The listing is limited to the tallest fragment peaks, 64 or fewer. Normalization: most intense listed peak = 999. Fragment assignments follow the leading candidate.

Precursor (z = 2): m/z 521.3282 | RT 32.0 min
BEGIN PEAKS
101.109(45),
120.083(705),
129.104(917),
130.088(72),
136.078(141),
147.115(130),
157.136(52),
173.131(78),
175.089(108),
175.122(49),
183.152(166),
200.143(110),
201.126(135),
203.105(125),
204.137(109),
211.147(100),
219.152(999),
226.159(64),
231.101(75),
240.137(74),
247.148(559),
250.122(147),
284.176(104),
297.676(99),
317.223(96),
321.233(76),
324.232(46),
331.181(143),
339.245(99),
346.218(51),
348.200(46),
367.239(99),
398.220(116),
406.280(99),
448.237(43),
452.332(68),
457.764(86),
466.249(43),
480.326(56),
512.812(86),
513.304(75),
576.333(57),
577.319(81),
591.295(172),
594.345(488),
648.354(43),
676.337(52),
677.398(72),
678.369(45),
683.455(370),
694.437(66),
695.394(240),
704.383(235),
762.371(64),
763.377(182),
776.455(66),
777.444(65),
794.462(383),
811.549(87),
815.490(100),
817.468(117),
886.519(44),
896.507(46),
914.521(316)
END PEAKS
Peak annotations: Imm-K at 101.109; y1-H2O at 129.104; y1-NH3 at 130.088; y1 at 147.115; a2 at 203.105; y2 at 204.137; b2 at 231.101; y3 at 317.223; y8 2+ at 406.280; prec-NH3 2+ at 512.812; y7 at 683.455; y8 at 811.549
Suggested sequence: TEKPGLVIGK
Confidence: strong
PTMs: none; Theoretical neutral mass: 1040.6230 Da; Precursor mass error: +18.1 ppm; Explained intensity: 22%; Cleavages seen: 5 of 9; Protein match: RNA-binding protein KhpB (khpB, A0AAW8REP2); Residues: 129-138; Organism: Carnobacterium divergens; Residues the ladder does not order: T1-E2, P4-V7
Likely co-fragmented peptide: FVVTPVNHK (2+, m/z 520.81): b2 at 247.148; y2 at 284.176; b3 at 346.218; y3 at 398.220; y5 at 594.345; y6 at 695.394; y7 at 794.462

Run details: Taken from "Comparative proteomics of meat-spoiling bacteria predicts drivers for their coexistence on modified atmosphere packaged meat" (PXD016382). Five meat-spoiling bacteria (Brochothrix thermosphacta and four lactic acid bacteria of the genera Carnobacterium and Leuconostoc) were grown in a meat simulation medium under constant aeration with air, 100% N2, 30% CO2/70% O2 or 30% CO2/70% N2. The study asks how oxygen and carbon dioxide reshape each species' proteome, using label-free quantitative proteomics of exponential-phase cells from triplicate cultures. The sample: material: bacterial cells; medium: meat simulation medium; time: exponential growth phase. Digestion: trypsin. These are HCD spectra acquired on Q Exactive HF-X.